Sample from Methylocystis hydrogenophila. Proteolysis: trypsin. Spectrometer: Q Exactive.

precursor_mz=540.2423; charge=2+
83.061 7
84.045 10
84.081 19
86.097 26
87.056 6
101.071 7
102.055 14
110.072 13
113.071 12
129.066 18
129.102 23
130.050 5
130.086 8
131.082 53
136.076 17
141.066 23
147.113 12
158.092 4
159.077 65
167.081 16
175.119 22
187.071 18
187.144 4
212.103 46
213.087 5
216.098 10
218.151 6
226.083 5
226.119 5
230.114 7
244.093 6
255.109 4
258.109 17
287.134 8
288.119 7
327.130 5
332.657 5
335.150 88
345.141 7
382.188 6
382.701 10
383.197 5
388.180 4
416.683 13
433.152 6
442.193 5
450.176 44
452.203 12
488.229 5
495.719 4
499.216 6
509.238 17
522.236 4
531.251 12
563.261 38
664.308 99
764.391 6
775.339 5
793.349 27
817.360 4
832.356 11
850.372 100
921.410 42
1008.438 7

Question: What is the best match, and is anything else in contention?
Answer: {"ASAGETIDC[+57.0215]R": "99%"}

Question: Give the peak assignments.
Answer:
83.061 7 ?
84.045 10 imm E-H2O
84.081 19 ?
86.097 26 imm L/I
87.056 6 ?
101.071 7 internal-AG-CO
102.055 14 imm E
110.072 13 ?
113.071 12 ?
129.066 18 internal-AG
129.102 23 ?
130.050 5 ?
130.086 8 ?
131.082 53 a2
136.076 17 ?
141.066 23 b2-H2O
147.113 12 ?
158.092 4 y1-NH3
159.077 65 b2
167.081 16 ?
175.119 22 y1
187.071 18 internal-GE
187.144 4 ?
212.103 46 b3-H2O
213.087 5 ?
216.098 10 internal-SAG
218.151 6 ?
226.083 5 ?
226.119 5 ?
230.114 7 b3
244.093 6 ?
255.109 4 ?
258.109 17 internal-AGE
287.134 8 b4
288.119 7 internal-GET
327.130 5 ?
332.657 5 y5^2
335.150 88 y2
345.141 7 internal-SAGE
382.188 6 ?
382.701 10 ?
383.197 5 ?
388.180 4 ?
416.683 13 y7-H2O^2
433.152 6 y3-NH3
442.193 5 ?
450.176 44 y3
452.203 12 y8-H2O^2
488.229 5 ?
495.719 4 y9-H2O^2
499.216 6 b6-H2O
509.238 17 ?
522.236 4 ?
531.251 12 ?
563.261 38 y4
664.308 99 y5
764.391 6 ?
775.339 5 y6-H2O
793.349 27 y6
817.360 4 ?
832.356 11 y7-H2O
850.372 100 y7
921.410 42 y8
1008.438 7 y9

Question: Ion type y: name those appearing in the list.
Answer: y1, y2, y3, y4, y5, y6, y7, y8 and y9.

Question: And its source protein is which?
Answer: Dihydroorotase (EHO51_13045, A0A3G8M8Q3, Methylocystis rosea), residues 41 to 50; it is shared, with other genes numbering 1.